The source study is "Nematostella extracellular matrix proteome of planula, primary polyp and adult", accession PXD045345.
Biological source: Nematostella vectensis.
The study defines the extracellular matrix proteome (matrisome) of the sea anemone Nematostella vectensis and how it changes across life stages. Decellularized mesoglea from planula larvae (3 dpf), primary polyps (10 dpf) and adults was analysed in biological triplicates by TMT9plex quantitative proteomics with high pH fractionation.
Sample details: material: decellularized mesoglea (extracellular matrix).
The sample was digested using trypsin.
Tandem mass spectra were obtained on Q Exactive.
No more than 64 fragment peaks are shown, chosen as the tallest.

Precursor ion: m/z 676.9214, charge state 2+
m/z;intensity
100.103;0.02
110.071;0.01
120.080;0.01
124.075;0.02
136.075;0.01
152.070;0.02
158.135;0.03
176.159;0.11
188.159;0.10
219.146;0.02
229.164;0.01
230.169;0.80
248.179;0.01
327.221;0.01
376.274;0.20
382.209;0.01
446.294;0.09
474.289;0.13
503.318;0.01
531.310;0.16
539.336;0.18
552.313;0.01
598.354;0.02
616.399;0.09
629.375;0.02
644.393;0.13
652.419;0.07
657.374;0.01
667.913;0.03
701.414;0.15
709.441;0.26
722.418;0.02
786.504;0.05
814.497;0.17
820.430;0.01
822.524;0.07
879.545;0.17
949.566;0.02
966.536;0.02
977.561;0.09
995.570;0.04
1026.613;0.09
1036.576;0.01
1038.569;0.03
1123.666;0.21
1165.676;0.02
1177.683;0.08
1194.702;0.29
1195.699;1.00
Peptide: [TMT6plex]-PFGLGLYK[TMT6plex]
Chance of being right: 0.99
Elemental formula: C61[13C]8H107N11[15N]2O14
Calculated monoisotopic mass: 1351.8270 Da
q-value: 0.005
Protein: Uncharacterized protein (NEMVEDRAFT_v1g224395, A7TA59)
Protein positions: 77-84
Observed mass: 1351.828 Da
Residues the ladder does not order: none
Annotation: 120.080 = imm F, 136.075 = imm Y, 230.169 = tag ion, 327.221 = b1, 376.274 = y1, 446.294 = a2, 474.289 = b2, 503.318 = a3, 531.310 = b3, 539.336 = y2, 616.399 = a4, 644.393 = b4, 652.419 = y3, 667.913 = p-H2O²⁺, 701.414 = b5, 709.441 = y4, 786.504 = a6, 814.497 = b6, 822.524 = y5, 879.545 = y6, 949.566 = a7, 977.561 = b7, 1026.613 = y7